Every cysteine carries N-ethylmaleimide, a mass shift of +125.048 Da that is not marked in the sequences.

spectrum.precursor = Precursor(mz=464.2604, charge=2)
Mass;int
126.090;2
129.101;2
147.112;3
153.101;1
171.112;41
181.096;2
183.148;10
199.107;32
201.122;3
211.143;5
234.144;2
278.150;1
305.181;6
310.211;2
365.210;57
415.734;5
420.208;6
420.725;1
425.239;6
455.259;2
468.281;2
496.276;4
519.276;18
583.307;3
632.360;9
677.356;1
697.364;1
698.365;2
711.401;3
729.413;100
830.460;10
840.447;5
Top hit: PTPIVDASK
Confidence: 99%
Other candidates: none found
Modified residues: none
Calculated monoisotopic mass: 926.5073 Da
Bond coverage: 8 of 8
Residues the ladder does not order: none
Peak labels: y1 147.112, y2 234.144, y3 305.181, y4 420.208, y5 519.276, y6 632.360, y7 729.413, y7 2+ 365.210, y8 830.460, y8 2+ 415.734, b2 199.107, y1-H2O 129.101, y7-H2O 711.401, b2-H2O 181.096, b3-H2O 278.150, a2 171.112, p-H2O 2+ 455.259, internal PI-CO 183.148, internal PI 211.143, internal PIV 310.211, internal PIVD 425.239, internal PIVDA 496.276, internal PIVDAS 583.307

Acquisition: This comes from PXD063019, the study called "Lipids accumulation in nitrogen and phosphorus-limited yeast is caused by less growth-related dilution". The study covers Yarrowia lipolytica and Rhodotorula toruloides. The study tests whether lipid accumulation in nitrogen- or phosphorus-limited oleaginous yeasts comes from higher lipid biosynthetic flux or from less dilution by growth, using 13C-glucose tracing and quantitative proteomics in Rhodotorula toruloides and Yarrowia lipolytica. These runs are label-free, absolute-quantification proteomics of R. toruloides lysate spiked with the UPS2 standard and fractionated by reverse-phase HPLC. Sample details: strain: IFO0880; material: cells; method: label-free data-dependent acquisition, Orbitrap Fusion Lumos. The protease used was trypsin. Fragmentation | HCD.